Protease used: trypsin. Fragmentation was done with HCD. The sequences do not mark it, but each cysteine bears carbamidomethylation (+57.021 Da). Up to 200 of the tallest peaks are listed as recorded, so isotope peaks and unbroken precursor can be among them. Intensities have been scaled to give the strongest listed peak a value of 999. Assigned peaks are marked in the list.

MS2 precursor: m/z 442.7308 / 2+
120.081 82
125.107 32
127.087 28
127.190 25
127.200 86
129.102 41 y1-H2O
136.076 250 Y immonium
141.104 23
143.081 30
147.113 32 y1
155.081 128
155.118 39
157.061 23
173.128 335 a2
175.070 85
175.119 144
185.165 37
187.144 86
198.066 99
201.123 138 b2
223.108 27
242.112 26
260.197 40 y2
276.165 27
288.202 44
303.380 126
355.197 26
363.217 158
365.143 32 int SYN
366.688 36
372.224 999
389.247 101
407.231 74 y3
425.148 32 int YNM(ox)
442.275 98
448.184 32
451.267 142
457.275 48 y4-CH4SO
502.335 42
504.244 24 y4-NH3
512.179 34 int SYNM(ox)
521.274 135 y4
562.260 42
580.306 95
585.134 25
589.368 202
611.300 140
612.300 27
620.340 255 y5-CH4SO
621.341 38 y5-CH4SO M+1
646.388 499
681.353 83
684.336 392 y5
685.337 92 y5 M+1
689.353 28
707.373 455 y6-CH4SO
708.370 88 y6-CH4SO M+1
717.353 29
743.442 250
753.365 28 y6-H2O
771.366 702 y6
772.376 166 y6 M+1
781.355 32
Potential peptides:
* LSYNM(ox)LK	99%
Formula: C39H65N9O12S
Monoisotopic mass: 883.4473 Da
Precursor error: -0.3 ppm
Backbone bonds with an ion: 6 of 6
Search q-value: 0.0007
Residues the ladder does not order: none
Apparently also in the isolation window: AAPGSIITR, charge 2, m/z 443.26; its peaks: 143.081 b2, 175.119 y1, 276.165 y2, 389.247 y3, 502.335 y4, 589.368 y5, 646.388 y6, 743.442 y7